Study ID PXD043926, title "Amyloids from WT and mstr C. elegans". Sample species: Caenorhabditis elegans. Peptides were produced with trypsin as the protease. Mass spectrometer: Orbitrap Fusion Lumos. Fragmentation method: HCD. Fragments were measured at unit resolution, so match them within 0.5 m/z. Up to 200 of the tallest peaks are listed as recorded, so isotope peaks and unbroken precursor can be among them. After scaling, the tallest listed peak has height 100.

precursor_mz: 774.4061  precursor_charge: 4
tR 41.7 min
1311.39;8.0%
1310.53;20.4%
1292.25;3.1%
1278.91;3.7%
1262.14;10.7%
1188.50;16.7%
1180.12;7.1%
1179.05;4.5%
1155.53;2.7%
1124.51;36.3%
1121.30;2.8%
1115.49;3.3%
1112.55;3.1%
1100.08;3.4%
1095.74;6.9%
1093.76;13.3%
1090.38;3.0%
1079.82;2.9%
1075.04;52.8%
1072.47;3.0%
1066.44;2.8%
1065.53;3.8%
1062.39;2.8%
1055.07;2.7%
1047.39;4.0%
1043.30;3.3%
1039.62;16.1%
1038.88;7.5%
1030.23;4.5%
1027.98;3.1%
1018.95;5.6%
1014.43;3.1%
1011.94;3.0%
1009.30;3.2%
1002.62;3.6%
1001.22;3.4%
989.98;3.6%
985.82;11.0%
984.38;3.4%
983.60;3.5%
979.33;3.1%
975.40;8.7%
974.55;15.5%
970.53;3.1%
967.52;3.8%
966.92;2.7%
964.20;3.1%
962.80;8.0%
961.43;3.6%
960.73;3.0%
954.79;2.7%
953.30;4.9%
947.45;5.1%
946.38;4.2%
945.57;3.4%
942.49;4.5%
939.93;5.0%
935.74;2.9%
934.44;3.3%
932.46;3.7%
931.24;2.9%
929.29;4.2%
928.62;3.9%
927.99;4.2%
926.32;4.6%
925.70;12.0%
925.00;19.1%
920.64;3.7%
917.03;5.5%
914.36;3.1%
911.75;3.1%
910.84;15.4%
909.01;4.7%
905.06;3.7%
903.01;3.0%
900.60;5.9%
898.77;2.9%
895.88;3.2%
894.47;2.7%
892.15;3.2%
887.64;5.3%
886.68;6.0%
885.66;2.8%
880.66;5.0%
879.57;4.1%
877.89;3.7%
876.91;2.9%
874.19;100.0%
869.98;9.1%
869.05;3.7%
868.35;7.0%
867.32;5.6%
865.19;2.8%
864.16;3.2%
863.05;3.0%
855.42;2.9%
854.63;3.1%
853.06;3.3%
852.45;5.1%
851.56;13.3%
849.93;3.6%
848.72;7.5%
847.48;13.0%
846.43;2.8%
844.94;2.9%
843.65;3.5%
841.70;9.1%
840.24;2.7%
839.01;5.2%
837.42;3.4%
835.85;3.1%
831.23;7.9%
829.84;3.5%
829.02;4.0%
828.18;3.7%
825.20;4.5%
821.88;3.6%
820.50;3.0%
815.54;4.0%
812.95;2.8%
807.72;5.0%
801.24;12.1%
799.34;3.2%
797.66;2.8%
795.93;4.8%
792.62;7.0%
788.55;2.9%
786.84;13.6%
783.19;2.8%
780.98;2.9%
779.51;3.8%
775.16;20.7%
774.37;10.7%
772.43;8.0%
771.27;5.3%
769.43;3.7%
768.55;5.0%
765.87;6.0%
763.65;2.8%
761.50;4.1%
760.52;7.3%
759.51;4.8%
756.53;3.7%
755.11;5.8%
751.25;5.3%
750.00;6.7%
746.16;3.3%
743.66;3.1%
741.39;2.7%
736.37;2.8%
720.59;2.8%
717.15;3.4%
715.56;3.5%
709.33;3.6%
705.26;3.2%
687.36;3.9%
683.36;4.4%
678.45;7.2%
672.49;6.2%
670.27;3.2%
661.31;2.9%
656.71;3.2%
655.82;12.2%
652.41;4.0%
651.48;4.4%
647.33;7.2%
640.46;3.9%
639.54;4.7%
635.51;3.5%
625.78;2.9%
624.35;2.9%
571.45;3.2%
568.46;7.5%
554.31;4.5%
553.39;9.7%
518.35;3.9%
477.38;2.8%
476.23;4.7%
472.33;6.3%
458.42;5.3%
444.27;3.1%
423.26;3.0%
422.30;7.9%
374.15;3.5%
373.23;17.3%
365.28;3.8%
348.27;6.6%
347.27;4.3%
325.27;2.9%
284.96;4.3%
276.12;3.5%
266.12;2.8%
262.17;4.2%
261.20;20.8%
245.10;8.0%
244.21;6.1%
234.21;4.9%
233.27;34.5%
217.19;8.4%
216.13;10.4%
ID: FLSQPFQVAEVFTGHQGKFVSLEETIR (0.99)
Formula: C143H216N36O41 | Theoretical neutral mass: 3093.5924 Da | Mass error: +0.9 ppm | Share of listed intensity explained: 33% | Bonds covered: 13 of 26 | Protein: ATP synthase subunit beta, mitochondrial (atp-2, P46561) | Residues: 472-498 | Species: Caenorhabditis elegans | Residues the ladder does not order: F1-L2, Q7-V11, G14-K18, F19-V20, E24-R27
Peaks accounted for: 874.19 [y23+++], 1075.04 [b19++ or y19++], 1124.51 [b20++ or y20++], 233.27 [a2], 261.20 [b2], 1310.53 [y23++], 925.00 [y16++], 1188.50 [y21++], 974.55 [y17++ or b26+++], 1093.76 [y9], 851.56 [y15++], 847.48 [y7], 801.24 [y14++], 1262.14 [y22++], 841.70 [y22+++], 760.52 [y6], 647.33 [y5], 348.27 [b3], 761.50 [y6 isotope], 518.35 [y4]